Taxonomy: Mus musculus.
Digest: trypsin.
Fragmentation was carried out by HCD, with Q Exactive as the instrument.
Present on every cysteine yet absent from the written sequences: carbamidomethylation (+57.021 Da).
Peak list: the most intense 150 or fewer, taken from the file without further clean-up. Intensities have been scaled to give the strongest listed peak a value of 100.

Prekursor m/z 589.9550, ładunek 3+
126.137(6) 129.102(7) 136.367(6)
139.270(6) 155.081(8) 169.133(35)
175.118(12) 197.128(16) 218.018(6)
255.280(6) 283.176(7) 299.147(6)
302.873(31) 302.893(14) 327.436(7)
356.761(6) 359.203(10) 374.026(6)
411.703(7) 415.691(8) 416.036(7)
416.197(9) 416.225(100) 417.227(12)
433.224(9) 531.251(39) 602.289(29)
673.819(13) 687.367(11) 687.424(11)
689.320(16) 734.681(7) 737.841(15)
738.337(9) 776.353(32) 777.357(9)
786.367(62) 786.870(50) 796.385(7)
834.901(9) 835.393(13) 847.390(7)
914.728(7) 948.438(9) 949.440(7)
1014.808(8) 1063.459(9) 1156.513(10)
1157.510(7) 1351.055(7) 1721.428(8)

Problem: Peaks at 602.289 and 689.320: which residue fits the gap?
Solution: Taking the difference yields 87.031, in agreement with serine (S), residue mass 87.032.

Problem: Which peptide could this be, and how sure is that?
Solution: VPPEGPKDTASSAN(deam)GPSR
Match probability: 0.99

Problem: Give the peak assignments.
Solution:
int. GP 155.081
a2 169.133
y1 175.118
b2 197.128
int. GPK 283.176
y3 359.203
y4 416.225
y4+i 417.227
y5 531.251
y6 602.289
y7 689.320
y15(2+) 737.841
y15(2+)+i 738.337
y8 776.353
y8+i 777.357
y16(2+) 786.367
y16(2+)+i 786.870
y17(2+) 834.901
y9 847.390
y10 948.438
y10+i 949.440
y11 1063.459